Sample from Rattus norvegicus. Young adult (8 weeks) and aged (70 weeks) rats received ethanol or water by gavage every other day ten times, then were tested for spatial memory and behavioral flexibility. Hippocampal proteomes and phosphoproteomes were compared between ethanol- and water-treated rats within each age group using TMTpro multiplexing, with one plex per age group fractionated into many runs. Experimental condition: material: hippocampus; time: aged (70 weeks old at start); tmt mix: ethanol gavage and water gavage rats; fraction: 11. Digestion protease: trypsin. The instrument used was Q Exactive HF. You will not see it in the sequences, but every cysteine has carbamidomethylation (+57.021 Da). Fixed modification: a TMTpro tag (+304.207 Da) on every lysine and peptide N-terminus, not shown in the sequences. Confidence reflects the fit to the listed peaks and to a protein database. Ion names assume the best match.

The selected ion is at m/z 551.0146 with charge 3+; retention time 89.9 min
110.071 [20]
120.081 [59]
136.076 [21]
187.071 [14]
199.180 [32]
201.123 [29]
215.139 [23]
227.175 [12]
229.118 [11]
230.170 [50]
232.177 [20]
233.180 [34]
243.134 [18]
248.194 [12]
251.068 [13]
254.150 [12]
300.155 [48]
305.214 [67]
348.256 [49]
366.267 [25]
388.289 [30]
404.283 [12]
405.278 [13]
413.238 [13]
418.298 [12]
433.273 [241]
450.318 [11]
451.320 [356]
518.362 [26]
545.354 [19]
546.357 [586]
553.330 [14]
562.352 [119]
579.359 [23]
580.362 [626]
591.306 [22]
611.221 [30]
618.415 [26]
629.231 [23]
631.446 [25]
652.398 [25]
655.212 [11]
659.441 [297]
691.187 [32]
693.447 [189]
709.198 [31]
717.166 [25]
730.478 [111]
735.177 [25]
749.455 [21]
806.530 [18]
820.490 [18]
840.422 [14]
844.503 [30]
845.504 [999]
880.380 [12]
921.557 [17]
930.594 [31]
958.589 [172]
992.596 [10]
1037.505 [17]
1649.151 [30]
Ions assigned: 187.071: int. AD | 199.180: int. LL-CO | 201.123: int. DL-CO | 215.139: int. IE-CO | 227.175: int. LL | 229.118: int. DL | 243.134: int. IE | 300.155: int. LAD | 305.214: intact tag | 405.278: a1 | 413.238: int. LLAD | 433.273: b1 | 451.320: y1 | 518.362: a2 | 546.357: b2 | 562.352: y2-H2O | 580.362: y2 | 631.446: a3 | 659.441: b3 | 693.447: y3 | 730.478: b4 | 806.530: y4 | 845.504: b5 | 921.557: y5 | 930.594: a6 | 958.589: b6 | 992.596: y6
Suggested sequence: QLLADLIEK 0.99
Elemental formula: C63[13C]14H133N13[15N]4O21
Theoretical neutral mass: 1650.0213 Da
Explained intensity: 83%
Bonds covered: 8 of 8
Protein match: Plexin-A3 (Plxna3, D3ZPX4)
Protein positions: 1386-1394
Species: Rattus norvegicus
Precursor neutral mass: 1650.022 Da